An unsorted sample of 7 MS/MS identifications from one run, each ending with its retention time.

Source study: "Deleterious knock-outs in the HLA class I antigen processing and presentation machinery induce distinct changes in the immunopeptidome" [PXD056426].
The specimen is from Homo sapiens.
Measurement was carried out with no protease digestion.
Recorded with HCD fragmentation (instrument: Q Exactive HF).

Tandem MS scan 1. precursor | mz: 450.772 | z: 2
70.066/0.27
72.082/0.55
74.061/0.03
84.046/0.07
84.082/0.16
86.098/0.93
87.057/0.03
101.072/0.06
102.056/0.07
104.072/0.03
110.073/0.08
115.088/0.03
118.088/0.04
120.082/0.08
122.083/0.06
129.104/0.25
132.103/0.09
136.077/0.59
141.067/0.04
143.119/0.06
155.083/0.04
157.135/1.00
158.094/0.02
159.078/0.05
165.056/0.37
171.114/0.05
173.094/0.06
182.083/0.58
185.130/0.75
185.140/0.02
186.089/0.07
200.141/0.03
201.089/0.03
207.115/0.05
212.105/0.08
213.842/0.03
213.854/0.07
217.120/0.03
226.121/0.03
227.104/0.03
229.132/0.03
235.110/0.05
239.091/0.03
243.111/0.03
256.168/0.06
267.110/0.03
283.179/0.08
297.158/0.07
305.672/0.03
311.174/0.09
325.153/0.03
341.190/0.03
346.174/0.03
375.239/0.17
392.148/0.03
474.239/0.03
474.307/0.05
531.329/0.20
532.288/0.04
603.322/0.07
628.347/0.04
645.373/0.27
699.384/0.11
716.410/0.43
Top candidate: ALANGVSRI (99%)
Peak annotations:
70.066/0.27 (unknown)
72.082/0.55 (imm V)
74.061/0.03 (unknown)
84.046/0.07 (unknown)
84.082/0.16 (unknown)
86.098/0.93 (imm L/I)
87.057/0.03 (imm N)
101.072/0.06 (unknown)
102.056/0.07 (unknown)
104.072/0.03 (unknown)
110.073/0.08 (unknown)
115.088/0.03 (unknown)
118.088/0.04 (unknown)
120.082/0.08 (unknown)
122.083/0.06 (unknown)
129.104/0.25 (unknown)
132.103/0.09 (y(1))
136.077/0.59 (unknown)
141.067/0.04 (unknown)
143.119/0.06 (unknown)
155.083/0.04 (unknown)
157.135/1.00 (a(2))
158.094/0.02 (internal AN-28)
159.078/0.05 (unknown)
165.056/0.37 (unknown)
171.114/0.05 (unknown)
173.094/0.06 (unknown)
182.083/0.58 (unknown)
185.130/0.75 (b(2))
185.140/0.02 (unknown)
186.089/0.07 (internal AN)
200.141/0.03 (unknown)
201.089/0.03 (unknown)
207.115/0.05 (unknown)
212.105/0.08 (unknown)
213.842/0.03 (unknown)
213.854/0.07 (unknown)
217.120/0.03 (unknown)
226.121/0.03 (unknown)
227.104/0.03 (unknown)
229.132/0.03 (unknown)
235.110/0.05 (unknown)
239.091/0.03 (unknown)
243.111/0.03 (internal ANG)
256.168/0.06 (b(3))
267.110/0.03 (unknown)
283.179/0.08 (unknown)
297.158/0.07 (unknown)
305.672/0.03 (unknown)
311.174/0.09 (unknown)
325.153/0.03 (unknown)
341.190/0.03 (unknown)
346.174/0.03 (unknown)
375.239/0.17 (y(3))
392.148/0.03 (unknown)
474.239/0.03 (unknown)
474.307/0.05 (y(4))
531.329/0.20 (y(5))
532.288/0.04 (unknown)
603.322/0.07 (unknown)
628.347/0.04 (y(6)-17)
645.373/0.27 (y(6))
699.384/0.11 (y(7)-17)
716.410/0.43 (y(7))
Elution time: 50.1 minutes

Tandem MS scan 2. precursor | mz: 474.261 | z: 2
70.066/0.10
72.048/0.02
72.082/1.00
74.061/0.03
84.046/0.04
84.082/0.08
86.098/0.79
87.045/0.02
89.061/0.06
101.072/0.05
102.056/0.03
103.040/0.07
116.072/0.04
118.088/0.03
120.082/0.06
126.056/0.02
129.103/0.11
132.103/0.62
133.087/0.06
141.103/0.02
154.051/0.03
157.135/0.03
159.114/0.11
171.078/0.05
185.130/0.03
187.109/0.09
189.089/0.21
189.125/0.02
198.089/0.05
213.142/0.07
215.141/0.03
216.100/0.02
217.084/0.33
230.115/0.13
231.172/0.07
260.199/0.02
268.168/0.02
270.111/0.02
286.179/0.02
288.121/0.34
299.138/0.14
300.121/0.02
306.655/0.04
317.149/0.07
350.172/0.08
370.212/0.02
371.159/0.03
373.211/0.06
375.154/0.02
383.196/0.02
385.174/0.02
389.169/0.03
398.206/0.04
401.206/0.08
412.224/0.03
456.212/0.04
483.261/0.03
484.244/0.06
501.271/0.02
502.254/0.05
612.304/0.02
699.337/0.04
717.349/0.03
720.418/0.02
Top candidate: SEAITQSVL (99%)
Peak annotations:
70.066/0.10 (unknown)
72.048/0.02 (unknown)
72.082/1.00 (imm V)
74.061/0.03 (imm T)
84.046/0.04 (imm E-18)
84.082/0.08 (unknown)
86.098/0.79 (imm L/I)
87.045/0.02 (unknown)
89.061/0.06 (unknown)
101.072/0.05 (imm Q)
102.056/0.03 (imm E)
103.040/0.07 (unknown)
116.072/0.04 (unknown)
118.088/0.03 (unknown)
120.082/0.06 (unknown)
126.056/0.02 (unknown)
129.103/0.11 (unknown)
132.103/0.62 (y(1))
133.087/0.06 (unknown)
141.103/0.02 (unknown)
154.051/0.03 (unknown)
157.135/0.03 (internal AI-28)
159.114/0.11 (internal SV-28)
171.078/0.05 (unknown)
185.130/0.03 (internal AI)
187.109/0.09 (internal SV)
189.089/0.21 (a(2))
189.125/0.02 (unknown)
198.089/0.05 (internal QS-18)
213.142/0.07 (unknown)
215.141/0.03 (internal IT)
216.100/0.02 (internal QS)
217.084/0.33 (b(2))
230.115/0.13 (internal TQ)
231.172/0.07 (y(2))
260.199/0.02 (unknown)
268.168/0.02 (internal AIT-18)
270.111/0.02 (b(3)-18)
286.179/0.02 (internal AIT)
288.121/0.34 (b(3))
299.138/0.14 (internal TQS-18)
300.121/0.02 (unknown)
306.655/0.04 (unknown)
317.149/0.07 (internal TQS)
350.172/0.08 (unknown)
370.212/0.02 (unknown)
371.159/0.03 (unknown)
373.211/0.06 (a(4))
375.154/0.02 (unknown)
383.196/0.02 (b(4)-18)
385.174/0.02 (unknown)
389.169/0.03 (unknown)
398.206/0.04 (unknown)
401.206/0.08 (b(4))
412.224/0.03 (unknown)
456.212/0.04 (unknown)
483.261/0.03 (unknown)
484.244/0.06 (b(5)-18)
501.271/0.02 (unknown)
502.254/0.05 (b(5))
612.304/0.02 (b(6)-18)
699.337/0.04 (b(7)-18)
717.349/0.03 (b(7))
720.418/0.02 (unknown)
Elution time: 75.4 minutes

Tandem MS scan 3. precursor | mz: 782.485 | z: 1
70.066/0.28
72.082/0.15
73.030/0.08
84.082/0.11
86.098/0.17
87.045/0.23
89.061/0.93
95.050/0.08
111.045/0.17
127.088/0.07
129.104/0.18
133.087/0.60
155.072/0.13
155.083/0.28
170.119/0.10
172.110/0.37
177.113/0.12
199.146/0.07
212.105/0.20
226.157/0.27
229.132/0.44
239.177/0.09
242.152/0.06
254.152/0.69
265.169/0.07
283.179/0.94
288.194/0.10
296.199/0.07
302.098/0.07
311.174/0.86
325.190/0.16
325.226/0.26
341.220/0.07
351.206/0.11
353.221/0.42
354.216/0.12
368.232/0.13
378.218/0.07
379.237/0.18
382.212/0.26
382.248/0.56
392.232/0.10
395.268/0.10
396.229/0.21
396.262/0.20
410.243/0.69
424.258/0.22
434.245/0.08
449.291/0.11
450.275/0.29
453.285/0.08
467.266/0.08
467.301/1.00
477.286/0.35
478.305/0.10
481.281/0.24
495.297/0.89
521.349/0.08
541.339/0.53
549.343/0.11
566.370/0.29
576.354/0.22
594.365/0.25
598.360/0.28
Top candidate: ALGPGVVGI (99%)
Peak annotations:
70.066/0.28 (imm P)
72.082/0.15 (imm V)
73.030/0.08 (unknown)
84.082/0.11 (unknown)
86.098/0.17 (imm L/I)
87.045/0.23 (unknown)
89.061/0.93 (unknown)
95.050/0.08 (unknown)
111.045/0.17 (unknown)
127.088/0.07 (unknown)
129.104/0.18 (unknown)
133.087/0.60 (unknown)
155.072/0.13 (unknown)
155.083/0.28 (unknown)
170.119/0.10 (unknown)
172.110/0.37 (unknown)
177.113/0.12 (unknown)
199.146/0.07 (unknown)
212.105/0.20 (internal GPG)
226.157/0.27 (unknown)
229.132/0.44 (unknown)
239.177/0.09 (unknown)
242.152/0.06 (b(3))
254.152/0.69 (internal PGV)
265.169/0.07 (unknown)
283.179/0.94 (unknown)
288.194/0.10 (y(3))
296.199/0.07 (unknown)
302.098/0.07 (unknown)
311.174/0.86 (internal GPGV)
325.190/0.16 (internal LGPG)
325.226/0.26 (unknown)
341.220/0.07 (unknown)
351.206/0.11 (unknown)
353.221/0.42 (internal PGVV)
354.216/0.12 (unknown)
368.232/0.13 (a(5))
378.218/0.07 (b(5)-18)
379.237/0.18 (unknown)
382.212/0.26 (unknown)
382.248/0.56 (unknown)
392.232/0.10 (unknown)
395.268/0.10 (unknown)
396.229/0.21 (b(5))
396.262/0.20 (unknown)
410.243/0.69 (internal PGVVG)
424.258/0.22 (unknown)
434.245/0.08 (unknown)
449.291/0.11 (unknown)
450.275/0.29 (unknown)
453.285/0.08 (unknown)
467.266/0.08 (unknown)
467.301/1.00 (a(6))
477.286/0.35 (b(6)-18)
478.305/0.10 (unknown)
481.281/0.24 (unknown)
495.297/0.89 (b(6))
521.349/0.08 (unknown)
541.339/0.53 (y(6))
549.343/0.11 (unknown)
566.370/0.29 (a(7))
576.354/0.22 (b(7)-18)
594.365/0.25 (b(7))
598.360/0.28 (y(7))
Elution time: 93.4 minutes

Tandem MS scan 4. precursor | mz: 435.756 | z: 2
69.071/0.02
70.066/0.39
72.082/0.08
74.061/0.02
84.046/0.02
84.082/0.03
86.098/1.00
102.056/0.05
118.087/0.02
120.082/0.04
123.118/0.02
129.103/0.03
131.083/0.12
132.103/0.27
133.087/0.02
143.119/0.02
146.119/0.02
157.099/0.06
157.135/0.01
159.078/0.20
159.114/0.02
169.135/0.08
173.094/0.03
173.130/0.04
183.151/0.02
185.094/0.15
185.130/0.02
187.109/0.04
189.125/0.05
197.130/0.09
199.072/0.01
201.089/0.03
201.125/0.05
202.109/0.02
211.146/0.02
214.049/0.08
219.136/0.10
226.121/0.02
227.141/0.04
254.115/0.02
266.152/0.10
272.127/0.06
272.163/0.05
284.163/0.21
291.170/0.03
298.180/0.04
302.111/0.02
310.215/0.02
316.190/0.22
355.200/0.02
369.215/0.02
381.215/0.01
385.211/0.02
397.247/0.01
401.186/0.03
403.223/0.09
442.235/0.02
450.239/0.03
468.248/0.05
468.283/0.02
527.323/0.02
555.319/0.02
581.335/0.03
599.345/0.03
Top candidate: SALPVSPSI (99%)
Peak annotations:
69.071/0.02 (unknown)
70.066/0.39 (imm P)
72.082/0.08 (imm V)
74.061/0.02 (unknown)
84.046/0.02 (unknown)
84.082/0.03 (unknown)
86.098/1.00 (imm L/I)
102.056/0.05 (unknown)
118.087/0.02 (unknown)
120.082/0.04 (unknown)
123.118/0.02 (unknown)
129.103/0.03 (unknown)
131.083/0.12 (a(2))
132.103/0.27 (y(1))
133.087/0.02 (unknown)
143.119/0.02 (unknown)
146.119/0.02 (unknown)
157.099/0.06 (internal SP-28)
157.135/0.01 (internal AL-28)
159.078/0.20 (b(2))
159.114/0.02 (internal VS-28)
169.135/0.08 (internal PV-28)
173.094/0.03 (unknown)
173.130/0.04 (unknown)
183.151/0.02 (internal LP-28)
185.094/0.15 (internal SP)
185.130/0.02 (internal AL)
187.109/0.04 (internal VS)
189.125/0.05 (unknown)
197.130/0.09 (internal PV)
199.072/0.01 (unknown)
201.089/0.03 (unknown)
201.125/0.05 (y(2)-18)
202.109/0.02 (unknown)
211.146/0.02 (internal LP)
214.049/0.08 (unknown)
219.136/0.10 (y(2))
226.121/0.02 (unknown)
227.141/0.04 (unknown)
254.115/0.02 (internal SPS-18)
266.152/0.10 (internal PVS-18)
272.127/0.06 (internal SPS)
272.163/0.05 (b(3))
284.163/0.21 (internal PVS)
291.170/0.03 (unknown)
298.180/0.04 (y(3)-18)
302.111/0.02 (unknown)
310.215/0.02 (internal LPV)
316.190/0.22 (y(3))
355.200/0.02 (unknown)
369.215/0.02 (b(4))
381.215/0.01 (internal PVSP)
385.211/0.02 (y(4)-18)
397.247/0.01 (internal LPVS)
401.186/0.03 (unknown)
403.223/0.09 (y(4))
442.235/0.02 (unknown)
450.239/0.03 (unknown)
468.248/0.05 (internal PVSPS)
468.283/0.02 (b(5))
527.323/0.02 (a(6))
555.319/0.02 (b(6))
581.335/0.03 (y(6)-18)
599.345/0.03 (y(6))
Elution time: 87.8 minutes

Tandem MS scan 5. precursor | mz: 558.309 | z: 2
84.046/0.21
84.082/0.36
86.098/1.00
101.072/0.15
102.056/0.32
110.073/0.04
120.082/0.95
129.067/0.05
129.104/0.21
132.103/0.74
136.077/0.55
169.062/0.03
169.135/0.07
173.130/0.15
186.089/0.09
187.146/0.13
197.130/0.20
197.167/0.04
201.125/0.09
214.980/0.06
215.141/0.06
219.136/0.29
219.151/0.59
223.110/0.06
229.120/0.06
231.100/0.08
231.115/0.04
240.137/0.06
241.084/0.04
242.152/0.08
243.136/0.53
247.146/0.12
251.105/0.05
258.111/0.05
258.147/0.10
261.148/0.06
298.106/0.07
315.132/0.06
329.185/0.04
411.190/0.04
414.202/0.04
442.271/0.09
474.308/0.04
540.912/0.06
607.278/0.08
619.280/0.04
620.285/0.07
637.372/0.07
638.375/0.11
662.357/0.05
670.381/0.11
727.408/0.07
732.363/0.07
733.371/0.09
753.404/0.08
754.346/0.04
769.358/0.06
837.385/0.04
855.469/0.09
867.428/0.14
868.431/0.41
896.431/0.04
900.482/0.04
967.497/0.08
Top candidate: KEAIDLGQEL (99%)
Peak annotations:
84.046/0.21 (imm E-18)
84.082/0.36 (imm K-17)
86.098/1.00 (imm L/I)
101.072/0.15 (imm Q)
102.056/0.32 (imm E)
110.073/0.04 (unknown)
120.082/0.95 (unknown)
129.067/0.05 (unknown)
129.104/0.21 (unknown)
132.103/0.74 (y(1))
136.077/0.55 (unknown)
169.062/0.03 (unknown)
169.135/0.07 (unknown)
173.130/0.15 (unknown)
186.089/0.09 (unknown)
187.146/0.13 (unknown)
197.130/0.20 (unknown)
197.167/0.04 (unknown)
201.125/0.09 (unknown)
214.980/0.06 (unknown)
215.141/0.06 (unknown)
219.136/0.29 (unknown)
219.151/0.59 (unknown)
223.110/0.06 (unknown)
229.120/0.06 (unknown)
231.100/0.08 (unknown)
231.115/0.04 (unknown)
240.137/0.06 (b(2)-18)
241.084/0.04 (unknown)
242.152/0.08 (unknown)
243.136/0.53 (y(2)-18)
247.146/0.12 (unknown)
251.105/0.05 (unknown)
258.111/0.05 (unknown)
258.147/0.10 (b(2))
261.148/0.06 (y(2))
298.106/0.07 (unknown)
315.132/0.06 (internal GQE)
329.185/0.04 (b(3))
411.190/0.04 (unknown)
414.202/0.04 (internal DLGQ)
442.271/0.09 (b(4))
474.308/0.04 (unknown)
540.912/0.06 (unknown)
607.278/0.08 (unknown)
619.280/0.04 (unknown)
620.285/0.07 (unknown)
637.372/0.07 (unknown)
638.375/0.11 (unknown)
662.357/0.05 (unknown)
670.381/0.11 (b(6))
727.408/0.07 (b(7))
732.363/0.07 (unknown)
733.371/0.09 (unknown)
753.404/0.08 (unknown)
754.346/0.04 (unknown)
769.358/0.06 (unknown)
837.385/0.04 (unknown)
855.469/0.09 (b(8))
867.428/0.14 (unknown)
868.431/0.41 (unknown)
896.431/0.04 (unknown)
900.482/0.04 (unknown)
967.497/0.08 (unknown)
Elution time: 73.4 minutes

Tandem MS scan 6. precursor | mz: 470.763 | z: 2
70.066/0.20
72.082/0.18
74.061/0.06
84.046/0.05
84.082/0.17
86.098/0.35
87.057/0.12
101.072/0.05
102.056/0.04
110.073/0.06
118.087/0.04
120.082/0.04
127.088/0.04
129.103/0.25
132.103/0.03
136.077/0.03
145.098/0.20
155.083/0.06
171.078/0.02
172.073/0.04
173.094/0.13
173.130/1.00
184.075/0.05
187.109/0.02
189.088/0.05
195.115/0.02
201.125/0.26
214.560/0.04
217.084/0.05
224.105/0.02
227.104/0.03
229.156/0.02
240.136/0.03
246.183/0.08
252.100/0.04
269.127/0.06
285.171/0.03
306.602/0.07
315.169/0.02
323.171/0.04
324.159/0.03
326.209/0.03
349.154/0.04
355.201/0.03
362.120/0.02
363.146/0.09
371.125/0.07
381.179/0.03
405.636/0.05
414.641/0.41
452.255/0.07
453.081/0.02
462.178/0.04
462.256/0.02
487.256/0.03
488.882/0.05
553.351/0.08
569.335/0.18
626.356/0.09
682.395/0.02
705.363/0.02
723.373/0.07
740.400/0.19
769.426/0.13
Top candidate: SLNGPPEKV (99%)
Peak annotations:
70.066/0.20 (imm P)
72.082/0.18 (imm V)
74.061/0.06 (unknown)
84.046/0.05 (imm E-18)
84.082/0.17 (imm K-17)
86.098/0.35 (imm L/I)
87.057/0.12 (imm N)
101.072/0.05 (unknown)
102.056/0.04 (imm E)
110.073/0.06 (unknown)
118.087/0.04 (y(1))
120.082/0.04 (unknown)
127.088/0.04 (internal GP-28)
129.103/0.25 (unknown)
132.103/0.03 (unknown)
136.077/0.03 (unknown)
145.098/0.20 (unknown)
155.083/0.06 (internal GP)
171.078/0.02 (unknown)
172.073/0.04 (internal NG)
173.094/0.13 (unknown)
173.130/1.00 (a(2))
184.075/0.05 (unknown)
187.109/0.02 (unknown)
189.088/0.05 (unknown)
195.115/0.02 (internal PP)
201.125/0.26 (b(2))
214.560/0.04 (unknown)
217.084/0.05 (unknown)
224.105/0.02 (unknown)
227.104/0.03 (internal PE)
229.156/0.02 (y(2)-17)
240.136/0.03 (unknown)
246.183/0.08 (y(2))
252.100/0.04 (unknown)
269.127/0.06 (internal NGP)
285.171/0.03 (y(5)(2+))
306.602/0.07 (unknown)
315.169/0.02 (b(3))
323.171/0.04 (unknown)
324.159/0.03 (internal PPE)
326.209/0.03 (unknown)
349.154/0.04 (unknown)
355.201/0.03 (internal PEK)
362.120/0.02 (unknown)
363.146/0.09 (unknown)
371.125/0.07 (unknown)
381.179/0.03 (internal GPPE)
405.636/0.05 (unknown)
414.641/0.41 (unknown)
452.255/0.07 (internal PPEK)
453.081/0.02 (unknown)
462.178/0.04 (unknown)
462.256/0.02 (unknown)
487.256/0.03 (unknown)
488.882/0.05 (unknown)
553.351/0.08 (unknown)
569.335/0.18 (y(5))
626.356/0.09 (y(6))
682.395/0.02 (unknown)
705.363/0.02 (unknown)
723.373/0.07 (y(7)-17)
740.400/0.19 (y(7))
769.426/0.13 (unknown)
Elution time: 43.0 minutes

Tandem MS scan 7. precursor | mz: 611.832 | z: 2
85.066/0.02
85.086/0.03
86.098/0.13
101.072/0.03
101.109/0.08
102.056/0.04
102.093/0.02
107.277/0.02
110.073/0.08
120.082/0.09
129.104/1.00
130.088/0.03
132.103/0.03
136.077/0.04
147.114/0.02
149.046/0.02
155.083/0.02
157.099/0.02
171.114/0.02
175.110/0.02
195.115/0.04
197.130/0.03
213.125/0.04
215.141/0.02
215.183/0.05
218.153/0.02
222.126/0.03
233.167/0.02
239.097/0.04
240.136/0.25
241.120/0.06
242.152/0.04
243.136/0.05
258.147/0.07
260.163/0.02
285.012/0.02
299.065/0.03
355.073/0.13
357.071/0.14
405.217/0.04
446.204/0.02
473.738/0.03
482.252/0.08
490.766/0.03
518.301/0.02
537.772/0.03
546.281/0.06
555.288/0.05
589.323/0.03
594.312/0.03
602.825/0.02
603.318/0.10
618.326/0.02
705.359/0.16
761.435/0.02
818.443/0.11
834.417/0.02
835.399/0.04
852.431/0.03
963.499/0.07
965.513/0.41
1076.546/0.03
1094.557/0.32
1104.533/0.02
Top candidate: KEFLSRSDQL (99%)
Peak annotations:
85.066/0.02 (unknown)
85.086/0.03 (unknown)
86.098/0.13 (imm L/I)
101.072/0.03 (imm Q)
101.109/0.08 (a(1))
102.056/0.04 (imm E)
102.093/0.02 (unknown)
107.277/0.02 (unknown)
110.073/0.08 (unknown)
120.082/0.09 (imm F)
129.104/1.00 (unknown)
130.088/0.03 (unknown)
132.103/0.03 (y(1))
136.077/0.04 (unknown)
147.114/0.02 (unknown)
149.046/0.02 (unknown)
155.083/0.02 (unknown)
157.099/0.02 (unknown)
171.114/0.02 (unknown)
175.110/0.02 (unknown)
195.115/0.04 (unknown)
197.130/0.03 (unknown)
213.125/0.04 (unknown)
215.141/0.02 (unknown)
215.183/0.05 (unknown)
218.153/0.02 (unknown)
222.126/0.03 (unknown)
233.167/0.02 (unknown)
239.097/0.04 (unknown)
240.136/0.25 (b(2)-18)
241.120/0.06 (b(2)-17)
242.152/0.04 (y(2)-18)
243.136/0.05 (y(2)-17)
258.147/0.07 (b(2))
260.163/0.02 (y(2))
285.012/0.02 (unknown)
299.065/0.03 (unknown)
355.073/0.13 (unknown)
357.071/0.14 (unknown)
405.217/0.04 (b(3))
446.204/0.02 (internal SRSD)
473.738/0.03 (b(8)-17(2+))
482.252/0.08 (b(8)(2+))
490.766/0.03 (unknown)
518.301/0.02 (b(4))
537.772/0.03 (b(9)-17(2+))
546.281/0.06 (b(9)(2+))
555.288/0.05 (unknown)
589.323/0.03 (unknown)
594.312/0.03 (unknown)
602.825/0.02 (p-18(2+))
603.318/0.10 (p-17(2+))
618.326/0.02 (y(5))
705.359/0.16 (y(6))
761.435/0.02 (b(6))
818.443/0.11 (y(7))
834.417/0.02 (unknown)
835.399/0.04 (unknown)
852.431/0.03 (unknown)
963.499/0.07 (b(8))
965.513/0.41 (y(8))
1076.546/0.03 (y(9)-18)
1094.557/0.32 (y(9))
1104.533/0.02 (unknown)
Elution time: 48.1 minutes